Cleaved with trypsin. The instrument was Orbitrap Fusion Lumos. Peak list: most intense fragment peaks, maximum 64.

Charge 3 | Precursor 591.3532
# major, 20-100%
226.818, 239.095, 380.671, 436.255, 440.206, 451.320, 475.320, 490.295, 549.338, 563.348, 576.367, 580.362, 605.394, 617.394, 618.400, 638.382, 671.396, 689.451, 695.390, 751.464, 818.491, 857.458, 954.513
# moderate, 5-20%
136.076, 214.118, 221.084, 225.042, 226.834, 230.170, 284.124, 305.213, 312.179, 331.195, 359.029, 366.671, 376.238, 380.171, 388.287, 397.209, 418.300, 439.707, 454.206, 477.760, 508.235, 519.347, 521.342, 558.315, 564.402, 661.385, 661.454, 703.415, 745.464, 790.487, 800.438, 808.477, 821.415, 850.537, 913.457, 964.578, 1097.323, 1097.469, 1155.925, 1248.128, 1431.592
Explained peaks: 451.320 -> y1 +K[+304.2071]; 580.362 -> y2 +E; 695.390 -> y3 +D; 808.477 -> y4 +L; 475.320 -> b2 +[+304.2071]-GI; 638.382 -> b3 +Y; 751.464 -> b4 +L; 850.537 -> b5 +V; 964.578 -> b6 +N; 136.076 -> imm. Y; 305.213 -> intact tag
Shortlist: {"[+304.2071]-GIYLVNLDEK[+304.2071]": "98%"}
Chemical formula: C69[13C]14H136N14[15N]4O23
Monoisotopic mass: 1771.0377 Da
Precursor error: +0.1 ppm
Explained intensity: 27%
Bonds covered: 8 of 9
Observed mass: 1771.038 Da
Stretches of unproven order: G1-I2
Another precursor seems to contribute: [+304.2071]-LTGLEPGELFVHR, 3+, precursor 591.34. Ions: 312.179 -> y2; 519.347 -> b2; 558.315 -> y4; 576.367 -> b3; 671.396 -> y5; 689.451 -> b4; 800.438 -> y6; 818.491 -> b5; 857.458 -> y7; 954.513 -> y8